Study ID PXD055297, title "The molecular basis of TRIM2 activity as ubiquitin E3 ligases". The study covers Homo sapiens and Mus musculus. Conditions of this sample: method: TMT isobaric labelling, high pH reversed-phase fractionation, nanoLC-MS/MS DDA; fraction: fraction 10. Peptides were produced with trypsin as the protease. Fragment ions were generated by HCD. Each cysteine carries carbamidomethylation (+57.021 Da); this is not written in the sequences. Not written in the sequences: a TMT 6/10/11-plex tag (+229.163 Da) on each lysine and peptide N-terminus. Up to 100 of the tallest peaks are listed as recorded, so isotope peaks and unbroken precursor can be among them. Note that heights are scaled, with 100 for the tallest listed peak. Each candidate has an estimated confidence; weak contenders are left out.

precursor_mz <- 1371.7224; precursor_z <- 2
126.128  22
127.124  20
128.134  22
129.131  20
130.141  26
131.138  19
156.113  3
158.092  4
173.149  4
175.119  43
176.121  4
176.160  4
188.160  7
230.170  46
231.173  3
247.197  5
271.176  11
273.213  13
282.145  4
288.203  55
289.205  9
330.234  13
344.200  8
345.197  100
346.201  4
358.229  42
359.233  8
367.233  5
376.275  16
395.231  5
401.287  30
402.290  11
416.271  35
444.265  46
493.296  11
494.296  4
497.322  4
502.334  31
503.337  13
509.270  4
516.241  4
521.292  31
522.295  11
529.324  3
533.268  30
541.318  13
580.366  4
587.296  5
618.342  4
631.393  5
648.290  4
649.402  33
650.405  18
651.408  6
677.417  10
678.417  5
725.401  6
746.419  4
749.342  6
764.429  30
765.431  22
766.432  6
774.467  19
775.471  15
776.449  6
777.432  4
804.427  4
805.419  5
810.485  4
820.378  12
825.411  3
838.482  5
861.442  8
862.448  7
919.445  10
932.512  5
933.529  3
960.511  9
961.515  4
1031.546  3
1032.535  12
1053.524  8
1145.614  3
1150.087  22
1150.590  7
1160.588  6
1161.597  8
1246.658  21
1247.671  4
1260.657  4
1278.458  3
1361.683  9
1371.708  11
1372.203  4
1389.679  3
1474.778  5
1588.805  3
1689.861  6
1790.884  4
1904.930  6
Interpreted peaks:
mz,ion
345.197,b1
444.265,b2
230.170,tag ion
175.119,y1
416.271,a2
533.268,y4
130.141,reporter ion
1150.087,y21²⁺
128.134,reporter ion
126.128,reporter ion
1246.658,y11
127.124,reporter ion
129.131,reporter ion
131.138,reporter ion
541.318,b3
820.378,y7
1032.535,y9
1371.708,precursor²⁺
919.445,y8
1361.683,y12
1150.590,y21²⁺+i
725.401,b5
749.342,y6
1904.930,y17
1689.861,y15
1474.778,y13
395.231,int PPSI
838.482,b6
282.145,int PPS
158.092,y1-NH3
509.270,int PPSIN
1790.884,y16
516.241,y4-NH3
1247.671,y11+i
176.121,y1+i
810.485,a6
346.201,b1+i
648.290,y5
1372.203,precursor²⁺+i
1588.805,y14
231.173,tag ion+i
1145.614,y10
Proposed peptide: DVPPSINTTNIDTLLVATDQTER [0.99]
Chemical formula: C114[13C]4H197N30[15N]O43 | Monoisotopic mass: 2741.4286 Da | Cleavages seen: 19 of 22 | Observed mass: 2741.430 Da | Residues whose order the peaks leave open: P4-S5, Q20-E22